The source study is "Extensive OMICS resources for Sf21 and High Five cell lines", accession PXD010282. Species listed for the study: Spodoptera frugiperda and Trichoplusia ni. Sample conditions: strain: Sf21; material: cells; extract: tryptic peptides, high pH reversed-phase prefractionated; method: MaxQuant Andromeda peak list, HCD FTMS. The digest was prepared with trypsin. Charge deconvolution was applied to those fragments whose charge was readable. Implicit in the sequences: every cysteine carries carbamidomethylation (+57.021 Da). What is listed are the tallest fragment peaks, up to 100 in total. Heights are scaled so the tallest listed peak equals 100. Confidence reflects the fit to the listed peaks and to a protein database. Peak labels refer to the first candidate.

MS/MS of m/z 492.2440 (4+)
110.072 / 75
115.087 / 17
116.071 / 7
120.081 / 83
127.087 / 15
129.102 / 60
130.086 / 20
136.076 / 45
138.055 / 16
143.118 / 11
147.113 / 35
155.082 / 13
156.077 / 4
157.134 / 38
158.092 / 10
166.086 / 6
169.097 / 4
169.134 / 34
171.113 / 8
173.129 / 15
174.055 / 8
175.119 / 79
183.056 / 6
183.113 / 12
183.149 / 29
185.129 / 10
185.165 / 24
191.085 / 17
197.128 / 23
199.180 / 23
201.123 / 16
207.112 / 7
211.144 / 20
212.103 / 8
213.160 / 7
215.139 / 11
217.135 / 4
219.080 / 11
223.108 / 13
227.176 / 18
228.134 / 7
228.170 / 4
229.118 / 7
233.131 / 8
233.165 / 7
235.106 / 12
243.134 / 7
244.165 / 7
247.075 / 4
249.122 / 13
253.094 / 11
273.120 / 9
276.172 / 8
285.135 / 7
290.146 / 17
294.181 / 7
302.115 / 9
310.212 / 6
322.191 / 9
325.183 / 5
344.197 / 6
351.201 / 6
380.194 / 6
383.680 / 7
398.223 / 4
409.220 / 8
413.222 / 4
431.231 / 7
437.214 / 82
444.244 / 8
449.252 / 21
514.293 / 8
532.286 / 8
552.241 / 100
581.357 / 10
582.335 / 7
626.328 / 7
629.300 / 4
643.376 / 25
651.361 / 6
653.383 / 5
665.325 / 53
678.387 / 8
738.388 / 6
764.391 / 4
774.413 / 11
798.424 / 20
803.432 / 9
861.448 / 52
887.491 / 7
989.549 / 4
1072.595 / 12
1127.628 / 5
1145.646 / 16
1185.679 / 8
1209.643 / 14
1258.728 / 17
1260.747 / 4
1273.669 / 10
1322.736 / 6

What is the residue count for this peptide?
Peptide length = 16 residues.

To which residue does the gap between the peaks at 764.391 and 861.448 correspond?
Taking the difference yields 97.057, in agreement with proline (P), residue mass 97.053.

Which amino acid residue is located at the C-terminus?
It is arginine (R).

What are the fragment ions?
* 175.119 = y1
* 290.146 = y2
* 437.214 = y3
* 552.241 = y4
* 665.325 = y5
* 764.391 = y6
* 861.448 = y7
* 431.231 = y7++
* 989.549 = y8
* 1273.669 = y10
* 219.080 = b2
* 158.092 = y1-NH3
* 273.120 = y2-NH3
* 155.082 = b2-CH4SO
* 302.115 = b3-CH4SO
* 629.300 = b6-CH4SO
* 191.085 = a2
* 310.212 = PVL internal
* 110.072 = Imm-H
* 120.081 = Imm-F

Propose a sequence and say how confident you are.
M(ox)AM(ox)LVDHFKPVLDFDR, near certain, 99%

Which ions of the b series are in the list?
b2.